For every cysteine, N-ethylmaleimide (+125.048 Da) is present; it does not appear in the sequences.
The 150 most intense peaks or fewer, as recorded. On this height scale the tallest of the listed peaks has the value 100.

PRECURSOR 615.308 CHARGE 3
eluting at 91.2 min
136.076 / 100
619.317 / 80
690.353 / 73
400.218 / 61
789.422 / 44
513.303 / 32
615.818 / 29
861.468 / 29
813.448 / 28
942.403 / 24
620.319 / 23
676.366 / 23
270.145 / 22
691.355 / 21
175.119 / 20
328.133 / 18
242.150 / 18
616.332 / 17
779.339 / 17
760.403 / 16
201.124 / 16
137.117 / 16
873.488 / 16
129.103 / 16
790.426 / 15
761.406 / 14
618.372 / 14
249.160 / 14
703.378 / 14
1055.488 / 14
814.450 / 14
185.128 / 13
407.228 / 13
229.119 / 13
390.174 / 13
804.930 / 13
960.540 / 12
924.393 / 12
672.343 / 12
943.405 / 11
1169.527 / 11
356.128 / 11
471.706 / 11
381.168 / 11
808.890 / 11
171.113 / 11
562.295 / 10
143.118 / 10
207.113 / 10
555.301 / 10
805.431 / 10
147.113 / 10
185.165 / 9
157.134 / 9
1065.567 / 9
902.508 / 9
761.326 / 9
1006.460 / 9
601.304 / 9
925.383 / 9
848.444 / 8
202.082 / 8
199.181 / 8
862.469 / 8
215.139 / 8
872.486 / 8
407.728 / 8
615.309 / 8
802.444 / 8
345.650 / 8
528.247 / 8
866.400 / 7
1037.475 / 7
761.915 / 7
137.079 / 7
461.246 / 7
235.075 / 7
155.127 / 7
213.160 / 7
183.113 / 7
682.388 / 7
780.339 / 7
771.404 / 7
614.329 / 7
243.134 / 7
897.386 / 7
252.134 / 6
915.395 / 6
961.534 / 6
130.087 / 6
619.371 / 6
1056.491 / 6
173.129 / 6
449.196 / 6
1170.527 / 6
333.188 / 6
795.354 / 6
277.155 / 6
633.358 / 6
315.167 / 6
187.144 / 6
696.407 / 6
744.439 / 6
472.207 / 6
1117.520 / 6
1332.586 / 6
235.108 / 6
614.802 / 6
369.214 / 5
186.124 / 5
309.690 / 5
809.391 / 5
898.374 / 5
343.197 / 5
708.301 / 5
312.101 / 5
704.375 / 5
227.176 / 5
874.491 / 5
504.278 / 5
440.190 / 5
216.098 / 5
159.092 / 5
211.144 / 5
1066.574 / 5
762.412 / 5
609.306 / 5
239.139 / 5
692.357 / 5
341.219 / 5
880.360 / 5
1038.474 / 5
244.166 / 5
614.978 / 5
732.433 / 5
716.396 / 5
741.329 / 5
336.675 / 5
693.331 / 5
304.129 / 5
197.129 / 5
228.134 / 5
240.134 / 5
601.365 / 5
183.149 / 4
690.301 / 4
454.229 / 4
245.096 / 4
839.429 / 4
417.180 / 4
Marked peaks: 175.119 [y(1) +R] | 333.188 [y(3) +AS] | 461.246 [y(4) +Q] | 562.295 [y(5) +T] | 619.317 [y(6) +G] | 690.353 [y(7) +A] | 789.422 [y(8) +V] | 902.508 [y(9) +I] | 1065.567 [y(10) +Y] | 216.098 [b(2) +QS] | 708.301 [b(6)] | 779.339 [b(7) +A] | 942.403 [b(8) +Y] | 1055.488 [b(9) +I] | 601.304 [y(6)-H2O] | 672.343 [y(7)-H2O] | 336.675 [y(7)-H2O^2] | 771.404 [y(8)-H2O] | 761.326 [b(7)-H2O] | 924.393 [b(8)-H2O] | 925.383 [b(8)-NH3] | 1037.475 [b(9)-H2O] | 609.306 [precursor-H2O^3] | 615.309 [precursor^3] | 228.134 [internal VAG] | 341.219 [internal IVAG] | 417.180 [internal PM[Oxidation]TA] | 693.331 [internal PM[Oxidation]TAYI] | 136.076 [Imm-Y] | 137.079 [Imm-Y isotope] | 620.319 [y(6) isotope] | 691.355 [y(7) isotope] | 692.357 [y(7) 2nd isotope] | 780.339 [b(7) isotope] | 790.426 [y(8) isotope] | 943.405 [b(8) isotope] | 1038.474 [b(9)-H2O isotope] | 1056.491 [b(9) isotope] | 1066.574 [y(10) isotope]
Candidate: QSFPM[Oxidation]TAYIVAGTQASR
Probability: 99%
Mods: oxidation on M5
Formula: C80H126N22O26S
Bond coverage: 11 of 16
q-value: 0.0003
Stretches of unproven order: Q1-S2, F3-T6, A15-S16

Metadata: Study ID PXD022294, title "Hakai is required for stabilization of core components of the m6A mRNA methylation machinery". The sample was obtained from Drosophila melanogaster. Enzyme used for proteolysis: trypsin. MS2 spectra: HCD, acquired on Q Exactive Plus.